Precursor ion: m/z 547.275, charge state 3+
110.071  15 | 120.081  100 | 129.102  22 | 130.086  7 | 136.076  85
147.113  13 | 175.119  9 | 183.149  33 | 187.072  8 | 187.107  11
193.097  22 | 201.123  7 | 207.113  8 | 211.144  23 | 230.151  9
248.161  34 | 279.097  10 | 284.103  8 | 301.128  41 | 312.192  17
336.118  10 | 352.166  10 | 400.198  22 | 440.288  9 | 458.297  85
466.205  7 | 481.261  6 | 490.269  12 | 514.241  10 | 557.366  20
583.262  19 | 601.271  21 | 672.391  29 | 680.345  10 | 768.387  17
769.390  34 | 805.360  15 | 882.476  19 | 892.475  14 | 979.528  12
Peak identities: 147.113 (y_1) | 248.161 (y_2) | 458.297 (y_4) | 557.366 (y_5) | 672.391 (y_6) | 892.475 (y_8) | 301.128 (b_2) | 400.198 (b_3) | 514.241 (b_4) | 601.271 (b_5) | 805.360 (b_7) | 129.102 (y_1-H2O) | 130.086 (y_1-NH3) | 230.151 (y_2-H2O) | 440.288 (y_4-H2O) | 583.262 (b_5-H2O) | 183.149 (internal PL-CO) | 211.144 (internal PL) | 279.097 (internal YD) | 312.192 (internal PLT) | 336.118 (internal GYD) | 110.071 (H immonium) | 120.081 (F immonium) | 136.076 (Y immonium)
Best candidate: YHVNSFGYDVPLTK, very high, 99%
Modifications: none
Bond coverage: 11 of 13
Measured neutral mass: 1638.803 Da

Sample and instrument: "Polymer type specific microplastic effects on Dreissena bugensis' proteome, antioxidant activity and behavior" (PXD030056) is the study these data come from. The biological source of the sample is Dreissena rostriformis bugensis. The protease here was trypsin. The measurements were made on Q Exactive HF-X.